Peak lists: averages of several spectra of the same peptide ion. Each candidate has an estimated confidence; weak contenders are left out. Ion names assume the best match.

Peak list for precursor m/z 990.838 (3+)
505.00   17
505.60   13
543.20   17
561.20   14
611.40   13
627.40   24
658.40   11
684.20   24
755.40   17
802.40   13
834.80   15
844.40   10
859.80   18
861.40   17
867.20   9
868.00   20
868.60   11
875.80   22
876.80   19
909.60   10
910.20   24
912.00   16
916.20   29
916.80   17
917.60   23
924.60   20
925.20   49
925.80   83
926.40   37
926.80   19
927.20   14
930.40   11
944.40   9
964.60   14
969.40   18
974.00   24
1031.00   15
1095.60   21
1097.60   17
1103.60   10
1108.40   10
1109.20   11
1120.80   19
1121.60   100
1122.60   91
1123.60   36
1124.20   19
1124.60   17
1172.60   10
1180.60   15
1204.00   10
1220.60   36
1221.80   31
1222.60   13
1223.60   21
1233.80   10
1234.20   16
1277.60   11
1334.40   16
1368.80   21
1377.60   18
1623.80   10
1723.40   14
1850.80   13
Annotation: 627.40 = b6; 755.40 = b7; 802.40 = b15^2; 875.80 = b16^2; 909.60 = y9; 925.80 = b17^2; 964.60 = b9-NH3; 974.00 = b18^2; 1103.60 = y11-H2O; 1108.40 = y21^2; 1121.60 = y11; 1172.60 = y22^2; 1220.60 = y12; 1233.80 = b23^2; 1277.60 = b24^2; 1377.60 = b26^2
Hits: {"LVISDVKPEDAGDYTFVPDGYALSLSAK": "90%"}
Monoisotopic mass: 2969.4910 Da
Bond coverage: 10 of 27

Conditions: The origin of the sample is Danio rerio. Note that fragmentation was by CID. Low-resolution MS/MS; allow 0.5 m/z on fragment masses.